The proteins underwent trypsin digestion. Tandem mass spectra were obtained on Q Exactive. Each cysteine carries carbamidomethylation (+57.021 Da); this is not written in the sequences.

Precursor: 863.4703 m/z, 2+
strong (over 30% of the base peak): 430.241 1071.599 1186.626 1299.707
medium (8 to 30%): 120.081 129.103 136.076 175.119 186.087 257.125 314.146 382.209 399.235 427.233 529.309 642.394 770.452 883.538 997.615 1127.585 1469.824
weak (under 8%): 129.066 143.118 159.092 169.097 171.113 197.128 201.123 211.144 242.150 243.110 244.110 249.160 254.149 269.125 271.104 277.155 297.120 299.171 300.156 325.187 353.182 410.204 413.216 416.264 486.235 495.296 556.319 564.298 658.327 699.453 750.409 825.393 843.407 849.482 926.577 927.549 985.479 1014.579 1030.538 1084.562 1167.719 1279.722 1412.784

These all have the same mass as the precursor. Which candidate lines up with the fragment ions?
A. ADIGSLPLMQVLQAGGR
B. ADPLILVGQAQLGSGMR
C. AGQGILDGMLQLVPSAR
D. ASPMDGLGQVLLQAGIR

C.

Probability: 0.99
Peak labels:
175.119: y1
430.241: y4
529.309: y5
642.394: y6
770.452: y7
883.538: y8
1014.579: y9
1071.599: y10
1186.626: y11
1299.707: y12
1412.784: y13
1469.824: y14
129.066: b2
257.125: b3
314.146: b4
427.233: b5
843.407: b9
413.216: y4-NH3
297.120: b4-NH3
410.204: b5-NH3
825.393: b9-H2O
399.235: a5
143.118: GI-CO internal
171.113: GI internal
186.087: GQ internal
197.128: VP internal
242.150: LQ internal
243.110: GQG internal
299.171: QGI internal